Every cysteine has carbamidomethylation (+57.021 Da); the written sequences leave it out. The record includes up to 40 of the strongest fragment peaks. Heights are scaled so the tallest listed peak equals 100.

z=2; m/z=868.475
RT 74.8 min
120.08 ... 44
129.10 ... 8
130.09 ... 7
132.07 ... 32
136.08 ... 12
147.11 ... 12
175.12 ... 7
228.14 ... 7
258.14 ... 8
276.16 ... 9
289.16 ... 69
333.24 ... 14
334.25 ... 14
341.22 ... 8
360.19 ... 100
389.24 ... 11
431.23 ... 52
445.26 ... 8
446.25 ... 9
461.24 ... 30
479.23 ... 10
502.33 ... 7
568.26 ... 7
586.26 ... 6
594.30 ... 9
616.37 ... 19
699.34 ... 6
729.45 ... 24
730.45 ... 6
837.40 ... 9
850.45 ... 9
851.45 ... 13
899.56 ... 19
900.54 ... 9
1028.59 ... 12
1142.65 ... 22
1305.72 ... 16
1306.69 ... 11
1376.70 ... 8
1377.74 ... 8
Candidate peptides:
  (+27.99)-LFAAYNEGIINLLEK | 0.90
PTMs: formylation on the N-terminus | Monoisotopic mass: 1734.9192 Da | Bonds covered: 11 of 14 | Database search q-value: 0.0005 | Precursor neutral mass: 1734.935 Da | Order not fixed by the main ion series: L1-F2, N6-E7, G8-I9
Annotated peaks:
* 120.08 = Imm-F
* 129.10 = y1-18
* 130.09 = y1-17
* 136.08 = Imm-Y
* 147.11 = y1
* 228.14 = int IN
* 258.14 = y2-18
* 276.16 = y2
* 289.16 = b2
* 341.22 = int IIN
* 360.19 = b3
* 389.24 = y3
* 431.23 = b4
* 502.33 = y4
* 594.30 = b5
* 616.37 = y5
* 729.45 = y6
* 899.56 = y8
* 1142.65 = y10
* 1305.72 = y11

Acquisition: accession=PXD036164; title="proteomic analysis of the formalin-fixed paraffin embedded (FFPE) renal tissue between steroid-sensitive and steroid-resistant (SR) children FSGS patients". Sample species: Homo sapiens. Experimental condition: material: kidney biopsy, formalin-fixed paraffin-embedded; clinical group: focal segmental glomerulosclerosis (children). Digest: trypsin. These are HCD spectra acquired on Q Exactive HF.